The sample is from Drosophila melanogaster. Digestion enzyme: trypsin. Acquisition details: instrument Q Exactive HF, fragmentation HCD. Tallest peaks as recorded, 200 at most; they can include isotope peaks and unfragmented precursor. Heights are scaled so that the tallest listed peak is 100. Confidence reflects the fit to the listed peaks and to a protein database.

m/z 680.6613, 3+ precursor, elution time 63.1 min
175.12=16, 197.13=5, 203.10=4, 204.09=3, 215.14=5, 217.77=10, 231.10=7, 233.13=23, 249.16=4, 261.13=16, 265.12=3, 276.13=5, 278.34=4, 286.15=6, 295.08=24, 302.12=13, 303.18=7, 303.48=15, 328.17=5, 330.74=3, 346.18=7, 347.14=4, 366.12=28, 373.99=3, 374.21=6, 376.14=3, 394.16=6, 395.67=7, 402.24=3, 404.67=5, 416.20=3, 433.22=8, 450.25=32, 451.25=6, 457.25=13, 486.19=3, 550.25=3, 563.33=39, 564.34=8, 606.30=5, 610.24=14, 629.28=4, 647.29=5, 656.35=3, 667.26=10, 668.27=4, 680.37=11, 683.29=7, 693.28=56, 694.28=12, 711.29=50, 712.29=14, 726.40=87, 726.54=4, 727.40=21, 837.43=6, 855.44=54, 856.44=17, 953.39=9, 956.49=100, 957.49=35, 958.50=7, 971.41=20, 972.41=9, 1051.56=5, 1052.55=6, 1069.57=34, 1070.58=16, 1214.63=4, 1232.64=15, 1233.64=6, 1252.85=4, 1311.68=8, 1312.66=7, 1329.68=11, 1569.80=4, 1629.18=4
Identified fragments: 175.12 is y1, 197.13 is internal-LT-H2O, 203.10 is internal-TE-CO, 215.14 is internal-LT, 231.10 is internal-TE, 233.13 is internal-PY-CO, 261.13 is internal-PY, 276.13 is internal-FQ, 286.15 is y2-NH3, 295.08 is b2, 302.12 is b3-CH4SO, 303.18 is y2, 328.17 is internal-PFT-H2O, 346.18 is internal-PFT, 366.12 is b3, 374.21 is internal-PYL, 394.16 is internal-TEY, 433.22 is y3-NH3, 450.25 is y3, 451.25 is y3 isotope, 563.33 is y4, 564.34 is y4 isotope, 606.30 is internal-PFTPY, 610.24 is b5, 647.29 is b6-CH4SO, 656.35 is y10-H2O++, 683.29 is a6, 693.28 is b6-H2O, 694.28 is b6-H2O isotope, 711.29 is b6, 712.29 is b6 isotope, 726.40 is y5, 727.40 is y5 isotope, 837.43 is y6-H2O, 855.44 is y6, 856.44 is y6 isotope, 953.39 is b8-H2O, 956.49 is y7, 957.49 is y7 isotope, 958.50 is y7 2nd isotope, 971.41 is b8, 972.41 is b8 isotope, 1051.56 is y8-H2O, 1052.55 is y8-NH3, 1069.57 is y8, 1070.58 is y8 isotope, 1214.63 is y9-H2O, 1232.64 is y9, 1233.64 is y9 isotope, 1311.68 is y10-H2O, 1312.66 is y10-NH3, 1329.68 is y10
Best hit: M(+15.99)M(+15.99)APFTPYLTEYIFQR
Certainty: near certain
PTMs: oxidation on M1 and oxidation on M2
Calculated monoisotopic mass: 2038.9533 Da
Matched intensity: 87%
From protein: Isoleucine--tRNA ligase, cytoplasmic (IleRS, Q8MSW0)
Location: 784-799
Protein's organism: Drosophila melanogaster
Precursor neutral mass: 2038.962 Da
Residues whose order the peaks leave open: P4-F5